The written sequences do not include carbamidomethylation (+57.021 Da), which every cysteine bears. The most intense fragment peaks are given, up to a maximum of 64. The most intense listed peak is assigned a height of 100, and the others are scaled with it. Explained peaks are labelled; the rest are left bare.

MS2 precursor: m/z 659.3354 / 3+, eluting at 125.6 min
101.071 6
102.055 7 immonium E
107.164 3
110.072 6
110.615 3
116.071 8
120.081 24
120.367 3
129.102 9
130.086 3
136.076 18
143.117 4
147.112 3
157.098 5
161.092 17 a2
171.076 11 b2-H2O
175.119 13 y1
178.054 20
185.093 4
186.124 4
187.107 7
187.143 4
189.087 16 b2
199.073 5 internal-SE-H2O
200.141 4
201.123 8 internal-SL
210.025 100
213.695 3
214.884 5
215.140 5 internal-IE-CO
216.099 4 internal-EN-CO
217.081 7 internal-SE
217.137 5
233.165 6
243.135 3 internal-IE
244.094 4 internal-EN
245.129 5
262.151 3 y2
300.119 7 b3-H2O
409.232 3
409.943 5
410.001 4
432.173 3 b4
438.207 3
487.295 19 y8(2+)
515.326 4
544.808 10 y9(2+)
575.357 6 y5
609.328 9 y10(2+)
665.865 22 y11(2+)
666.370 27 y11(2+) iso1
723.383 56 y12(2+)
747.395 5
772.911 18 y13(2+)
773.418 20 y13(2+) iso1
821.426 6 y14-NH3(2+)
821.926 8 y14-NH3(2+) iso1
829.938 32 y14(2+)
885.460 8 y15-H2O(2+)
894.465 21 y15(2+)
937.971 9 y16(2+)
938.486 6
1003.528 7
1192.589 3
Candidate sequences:
1. TSENVDIEDRLESLISR | confident
Elemental formula: C81H138N24O33
Monoisotopic mass: 1974.9858 Da
Intensity explained: 56%
Neutral mass: 1974.984 Da
Order not fixed by the main ion series: R10-E12, S13-I15

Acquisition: The sample is from Dreissena rostriformis bugensis. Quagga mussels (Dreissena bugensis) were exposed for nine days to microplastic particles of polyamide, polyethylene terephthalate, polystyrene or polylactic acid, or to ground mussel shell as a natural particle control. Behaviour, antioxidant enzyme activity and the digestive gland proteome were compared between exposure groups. Experimental condition: material: digestive gland. The sample was digested using trypsin. The data come from Q Exactive HF-X.